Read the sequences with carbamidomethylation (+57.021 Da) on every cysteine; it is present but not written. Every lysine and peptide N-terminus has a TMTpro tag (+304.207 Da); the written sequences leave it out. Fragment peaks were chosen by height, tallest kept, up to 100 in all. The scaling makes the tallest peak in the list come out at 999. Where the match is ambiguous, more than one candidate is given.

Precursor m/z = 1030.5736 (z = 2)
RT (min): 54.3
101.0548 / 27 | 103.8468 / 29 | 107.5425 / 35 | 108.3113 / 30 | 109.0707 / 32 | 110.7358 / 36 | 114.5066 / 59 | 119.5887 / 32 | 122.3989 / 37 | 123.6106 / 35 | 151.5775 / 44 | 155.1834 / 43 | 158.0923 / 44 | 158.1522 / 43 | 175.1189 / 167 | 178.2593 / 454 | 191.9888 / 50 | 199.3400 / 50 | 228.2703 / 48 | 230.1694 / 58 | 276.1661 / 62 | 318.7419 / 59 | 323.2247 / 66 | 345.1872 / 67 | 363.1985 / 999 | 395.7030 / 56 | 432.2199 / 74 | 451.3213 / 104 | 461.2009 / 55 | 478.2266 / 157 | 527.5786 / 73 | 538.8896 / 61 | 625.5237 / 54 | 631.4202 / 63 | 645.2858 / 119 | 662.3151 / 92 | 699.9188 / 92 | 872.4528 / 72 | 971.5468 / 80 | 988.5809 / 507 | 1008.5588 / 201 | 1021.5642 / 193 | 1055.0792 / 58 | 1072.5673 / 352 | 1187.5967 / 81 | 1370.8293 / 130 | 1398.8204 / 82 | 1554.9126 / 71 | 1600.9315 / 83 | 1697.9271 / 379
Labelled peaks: 175.1189: y1 | 276.1661: y2 | 363.1985: y3 | 478.2266: y4 | 662.3151: y6 | 872.4528: y8 | 1072.5673: y10 | 1187.5967: y11 | 631.4202: b3 | 988.5809: b6 | 1398.8204: b10 | 699.9188: b10 2+ | 1697.9271: b13 | 158.0923: y1-NH3 | 345.1872: y3-H2O | 461.2009: y4-NH3 | 645.2858: y6-NH3 | 971.5468: b6-NH3 | 1370.8293: a10 | 1021.5642: parent-H2O 2+
Proposed peptides:
1) IGRIEDVTPIPSDSTR - 0.99
Monoisotopic mass: 2059.1234 Da
Cleavages seen: 9 of 15
Protein: Small ribosomal subunit protein uS11 (Rps14, P62264)
Species: Mus musculus

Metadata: Sample organism: Mus musculus. The sample: material: heart. The sample was digested using trypsin. Acquired on Orbitrap Fusion Lumos with HCD.